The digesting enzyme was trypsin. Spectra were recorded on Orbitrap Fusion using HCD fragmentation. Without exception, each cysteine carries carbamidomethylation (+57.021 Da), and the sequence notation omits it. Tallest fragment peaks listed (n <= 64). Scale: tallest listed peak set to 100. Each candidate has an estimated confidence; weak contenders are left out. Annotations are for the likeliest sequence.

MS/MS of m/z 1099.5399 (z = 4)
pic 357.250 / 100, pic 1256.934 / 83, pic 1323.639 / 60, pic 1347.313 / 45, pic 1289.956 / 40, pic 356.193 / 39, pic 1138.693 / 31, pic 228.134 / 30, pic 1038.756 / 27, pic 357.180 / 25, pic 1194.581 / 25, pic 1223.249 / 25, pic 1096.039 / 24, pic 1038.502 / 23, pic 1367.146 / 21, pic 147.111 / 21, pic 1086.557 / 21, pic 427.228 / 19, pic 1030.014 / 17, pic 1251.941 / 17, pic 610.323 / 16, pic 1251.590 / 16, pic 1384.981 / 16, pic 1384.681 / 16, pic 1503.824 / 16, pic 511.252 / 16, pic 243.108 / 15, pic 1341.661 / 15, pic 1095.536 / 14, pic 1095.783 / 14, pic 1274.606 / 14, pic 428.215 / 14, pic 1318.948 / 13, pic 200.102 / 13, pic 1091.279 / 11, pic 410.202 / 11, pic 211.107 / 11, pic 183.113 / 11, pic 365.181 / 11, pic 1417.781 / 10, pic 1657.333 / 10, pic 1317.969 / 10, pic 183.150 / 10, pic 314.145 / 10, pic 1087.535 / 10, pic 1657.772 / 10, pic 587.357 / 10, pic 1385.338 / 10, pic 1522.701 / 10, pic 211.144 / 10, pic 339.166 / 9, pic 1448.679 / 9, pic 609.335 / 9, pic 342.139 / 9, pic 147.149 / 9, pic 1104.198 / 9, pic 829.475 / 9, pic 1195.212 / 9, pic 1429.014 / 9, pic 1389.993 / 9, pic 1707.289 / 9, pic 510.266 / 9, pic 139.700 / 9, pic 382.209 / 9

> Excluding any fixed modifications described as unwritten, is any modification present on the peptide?
Nope.

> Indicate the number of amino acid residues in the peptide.
Residues: 39.

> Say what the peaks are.
147.11 y(1), 357.25 y(3), 587.36 y(5), 829.48 y(7), 1138.69 y(10), 1503.82 y(13), 1030.01 y(18)(2+), 1086.56 y(19)(2+), 1194.58 y(21)(2+), 1274.61 y(22)(2+), 1367.15 y(24)(2+), 1448.68 y(25)(2+), 1104.20 y(29)(3+), 1223.25 y(32)(3+), 1256.93 y(33)(3+), 1289.96 y(34)(3+), 1323.64 y(35)(3+), 1347.31 y(36)(3+), 1389.99 y(37)(3+), 228.13 b(2), 356.19 b(3), 427.23 b(4), 211.11 b(2)-NH3, 339.17 b(3)-NH3, 410.20 b(4)-NH3, 510.27 b(5)-H2O, 511.25 b(5)-NH3, 609.34 b(6)-H2O, 610.32 b(6)-NH3, 183.15 internal-PI-CO, 200.10 internal-QA, 211.14 internal-PI, 243.11 internal-NQ, 314.15 internal-NQA

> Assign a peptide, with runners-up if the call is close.
LNQATVTSNRPGLFYGQCSEICGSNHSFMPIVLEMVPLK
Posterior probability: 99%

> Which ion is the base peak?
It is y(3) at m/z 357.250: the last 3 residues (PLK), charge 1+.

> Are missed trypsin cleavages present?
No.